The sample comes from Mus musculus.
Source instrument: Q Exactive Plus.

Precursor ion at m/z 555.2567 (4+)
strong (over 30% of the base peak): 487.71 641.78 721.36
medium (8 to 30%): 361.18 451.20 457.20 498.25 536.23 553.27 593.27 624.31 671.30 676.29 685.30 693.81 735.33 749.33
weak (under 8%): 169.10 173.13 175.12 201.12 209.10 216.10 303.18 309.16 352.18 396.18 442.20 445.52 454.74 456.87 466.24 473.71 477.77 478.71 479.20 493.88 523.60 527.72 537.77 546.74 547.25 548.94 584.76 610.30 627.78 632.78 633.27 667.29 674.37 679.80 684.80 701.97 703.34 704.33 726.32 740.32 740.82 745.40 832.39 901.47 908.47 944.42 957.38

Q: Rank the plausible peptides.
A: EREREC[Carbamidomethyl]NPPNSQPASYQR
P(correct): 0.99

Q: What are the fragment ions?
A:
| m/z | ion |
|---|---|
| 169.10 | internal PA |
| 175.12 | y1 |
| 216.10 | internal SQ |
| 303.18 | y2 |
| 309.16 | internal NPP |
| 352.18 | y6-H2O^2 |
| 361.18 | y6^2 |
| 396.18 | internal PPNS |
| 457.20 | b11^3 |
| 466.24 | y3 |
| 478.71 | b7-H2O^2 |
| 479.20 | b7-NH3^2 |
| 487.71 | b7^2 |
| 527.72 | b8-NH3^2 |
| 536.23 | b8^2 |
| 547.25 | internal PASYQ |
| 553.27 | y4 |
| 584.76 | b9^2 |
| 624.31 | y5 |
| 632.78 | b10-H2O^2 |
| 633.27 | b10-NH3^2 |
| 641.78 | b10^2 |
| 676.29 | b11-H2O^2 |
| 685.30 | b11^2 |
| 704.33 | y6-NH3 |
| 721.36 | y6 |
| 740.32 | b12-H2O^2 |
| 740.82 | b12-NH3^2 |
| 749.33 | b12^2 |
| 832.39 | y7-NH3 |
| 957.38 | b7-NH3 |

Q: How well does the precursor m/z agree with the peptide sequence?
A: Error -0.2 ppm vs. calculated m/z 555.2568.

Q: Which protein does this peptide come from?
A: Peptidyl-prolyl cis-trans isomerase G (Ppig, A2AR02), residues 303 to 320.